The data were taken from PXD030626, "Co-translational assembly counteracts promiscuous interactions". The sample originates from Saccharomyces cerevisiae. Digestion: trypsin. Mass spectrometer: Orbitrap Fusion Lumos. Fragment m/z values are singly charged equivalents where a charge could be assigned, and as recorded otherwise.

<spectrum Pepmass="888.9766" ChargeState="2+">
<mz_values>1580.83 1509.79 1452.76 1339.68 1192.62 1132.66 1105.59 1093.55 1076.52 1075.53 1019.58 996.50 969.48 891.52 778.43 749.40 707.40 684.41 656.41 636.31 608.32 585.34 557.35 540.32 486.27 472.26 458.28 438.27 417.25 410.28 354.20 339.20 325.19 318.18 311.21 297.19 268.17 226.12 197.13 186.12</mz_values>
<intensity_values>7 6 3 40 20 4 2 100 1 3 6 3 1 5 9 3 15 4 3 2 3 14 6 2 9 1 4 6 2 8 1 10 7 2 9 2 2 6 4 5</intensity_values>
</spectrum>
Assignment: VPAGIFVPSMAVGATFGR
Reliability: firm, 99%
Mods: none | Calculated monoisotopic mass: 1775.9393 Da | Error: -0.3 ppm | Explained intensity: 80% | Source protein: Anion/proton exchange transporter GEF1 (GEF1, P37020) | Position in protein: 463-480 | Species: Saccharomyces cerevisiae | Measured neutral mass: 1775.939 Da
Ion assignments: 608.32 = y6; 996.50 = y10; 1093.55 = y11 +P; 1192.62 = y12 +V; 1339.68 = y13 +F; 1452.76 = y14 +I; 1509.79 = y15 +G; 1580.83 = y16 +A; 197.13 = b2 +VP; 268.17 = b3 +A; 325.19 = b4 +G; 438.27 = b5 +I; 585.34 = b6 +F; 684.41 = b7 +V; 1075.53 = y11-18; 1076.52 = y11-17; 297.19 = a4; 410.28 = a5; 557.35 = a6; 656.41 = a7; 226.12 = internal PAG; 318.18 = internal GIF; 339.20 = internal PAGI; 417.25 = internal GIFV; 486.27 = internal PAGIF